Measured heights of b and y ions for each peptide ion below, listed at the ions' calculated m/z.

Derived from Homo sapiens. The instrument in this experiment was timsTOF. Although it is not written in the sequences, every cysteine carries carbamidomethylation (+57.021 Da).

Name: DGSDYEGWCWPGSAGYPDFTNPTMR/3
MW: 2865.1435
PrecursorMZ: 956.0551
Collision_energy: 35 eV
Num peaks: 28
375.115 22 b4
433.713 23 y7^2+
504.260 58 y4
538.178 29 b5
539.753 100 y9^2+
618.303 52 y5
621.285 40 y10^2+
649.795 26 y11^2+
667.221 12 b6
685.314 55 y12^2+
719.350 16 y6
724.242 20 b7
805.867 42 y15^2+
866.419 28 y7
898.907 44 y16^2+
910.321 35 b8
978.922 49 y17^2+
981.446 13 y8
1070.352 38 b9
1071.962 52 y18^2+
1078.499 47 y9
1100.472 23 y19^2+
1241.562 14 y10
1256.431 17 b10
1298.583 31 y11
1410.505 17 b12
1513.674 36 y14
1625.596 14 b15

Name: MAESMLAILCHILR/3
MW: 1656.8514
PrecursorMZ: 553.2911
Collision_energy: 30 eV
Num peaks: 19
288.203 41 y2
332.127 88 b3
349.692 82 y5^2+
406.234 60 y6^2+
419.159 38 b4
498.295 100 y8^2+
538.346 47 y4
554.837 52 y9^2+
620.357 27 y10^2+
663.284 30 b6
663.873 38 y11^2+
698.377 39 y5
728.394 42 y12^2+
734.321 29 b7
763.913 58 y13^2+
811.461 57 y6
924.545 35 y7
995.582 19 y8
1108.666 29 y9

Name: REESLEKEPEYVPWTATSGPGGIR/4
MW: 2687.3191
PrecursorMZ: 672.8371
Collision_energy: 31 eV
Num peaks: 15
499.299 61 y5
556.320 32 y6
615.310 100 b5
643.352 53 y7
695.828 57 b11^2+
731.378 31 y14^2+
744.400 35 y8
745.362 53 b12^2+
815.437 41 y9
844.426 64 y16^2+
872.447 29 b7
886.928 97 b14^2+
916.485 100 y10
1001.490 54 b8
1199.617 40 y12

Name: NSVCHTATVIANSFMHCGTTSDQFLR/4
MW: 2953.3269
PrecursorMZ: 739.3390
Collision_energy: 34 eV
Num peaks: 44
282.169 21 y4^2+
288.203 11 y2
301.151 29 b3
433.722 28 y7^2+
435.271 21 y3
436.190 25 b8^2+
461.181 13 b4
485.724 22 b9^2+
542.266 37 b10^2+
563.330 30 y4
577.785 52 b11^2+
592.772 30 y10^2+
598.240 7 b5
634.806 13 b12^2+
661.301 25 y11^2+
678.322 45 b13^2+
678.357 14 y5
699.288 26 b6
726.822 18 y12^2+
765.389 36 y6
770.325 33 b7
800.356 19 y13^2+
817.377 8 b15^2+
843.872 11 y14^2+
866.437 11 y7
871.373 29 b8
900.893 44 y15^2+
936.412 100 y16^2+
967.484 16 y8
970.441 58 b9
992.954 21 y17^2+
994.432 18 b18^2+
1024.506 16 y9
1042.488 10 y18^2+
1044.956 18 b19^2+
1083.525 13 b10
1093.012 15 y19^2+
1095.480 16 b20^2+
1128.530 30 y20^2+
1154.562 7 b11
1179.054 21 y21^2+
1184.536 4 y10
1321.595 7 y11
1686.736 7 y14

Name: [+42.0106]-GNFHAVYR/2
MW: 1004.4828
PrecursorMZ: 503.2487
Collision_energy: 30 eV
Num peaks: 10
214.082 16 b2
338.182 28 y2
437.251 14 y3
498.210 21 b4
508.288 100 y4
569.247 11 b5
645.347 97 y5
668.315 19 b6
792.415 18 y6
831.378 9 b7

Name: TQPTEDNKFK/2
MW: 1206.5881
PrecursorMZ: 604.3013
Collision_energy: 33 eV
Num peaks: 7
422.276 53 y3
536.319 29 y4
651.346 17 y5
672.284 87 b6
780.389 76 y6
881.436 20 y7
978.489 100 y8

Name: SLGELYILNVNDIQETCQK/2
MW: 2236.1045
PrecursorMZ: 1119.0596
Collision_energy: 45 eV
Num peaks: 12
387.187 60 b4
500.271 100 b5
536.250 21 y4
663.335 29 b6
665.292 66 y5
776.419 84 b7
793.351 56 y6
889.503 45 b8
1234.573 53 y10
1331.684 25 b12
1348.616 30 y11
1574.784 58 y13

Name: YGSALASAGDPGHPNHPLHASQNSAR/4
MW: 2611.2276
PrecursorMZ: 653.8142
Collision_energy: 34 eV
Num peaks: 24
221.092 22 b2
308.124 38 b3
379.161 28 b4
435.712 53 y8^2+
447.231 100 y4
492.254 43 y9^2+
540.781 32 y10^2+
563.282 39 b6
662.322 14 y6
666.332 39 y12^2+
714.858 52 y13^2+
721.352 24 b8
733.359 18 y7
811.898 14 y15^2+
860.425 29 y16^2+
870.418 22 y8
946.449 34 y18^2+
983.502 19 y9
1047.474 18 b12
1061.002 63 y21^2+
1080.554 22 y10
1184.533 27 b13
1331.656 14 y12
1428.709 14 y13

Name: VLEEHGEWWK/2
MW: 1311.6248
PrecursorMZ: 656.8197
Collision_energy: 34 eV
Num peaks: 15
213.160 49 b2
333.192 53 y2
342.202 25 b3
519.271 62 y3
608.304 77 b5
648.314 19 y4
665.325 36 b6
705.336 35 y5
794.368 33 b7
842.394 100 y6
971.437 59 y7
980.447 51 b8
1100.480 60 y8
1166.526 16 b9
1213.564 35 y9

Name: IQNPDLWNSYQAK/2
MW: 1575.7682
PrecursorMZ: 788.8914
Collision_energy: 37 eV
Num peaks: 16
242.150 68 b2
346.208 51 y3
356.193 100 b3
453.246 33 b4
509.272 65 y4
568.273 44 b5
596.304 36 y5
681.357 49 b6
710.347 47 y6
867.436 33 b7
896.426 33 y7
981.479 40 b8
1009.510 36 y8
1124.537 24 y9
1221.590 71 y10
1335.633 56 y11

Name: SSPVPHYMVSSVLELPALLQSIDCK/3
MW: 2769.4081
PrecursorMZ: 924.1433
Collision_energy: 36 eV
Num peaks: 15
422.170 54 y3
535.254 27 y4
572.805 89 y10^2+
622.286 35 y5
629.347 100 y11^2+
750.345 29 y6
750.411 81 y13^2+
757.371 59 b14^2+
813.913 61 b15^2+
862.440 47 b16^2+
863.429 51 y7
976.513 24 y8
998.476 44 b9
1011.042 38 b19^2+
1144.603 41 y10

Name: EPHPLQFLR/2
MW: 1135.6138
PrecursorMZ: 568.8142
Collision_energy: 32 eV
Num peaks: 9
288.203 49 y2
364.162 35 b3
435.271 20 y3
563.330 77 y4
676.414 51 y5
773.467 100 y6
849.425 46 b7
910.526 62 y7
962.509 48 b8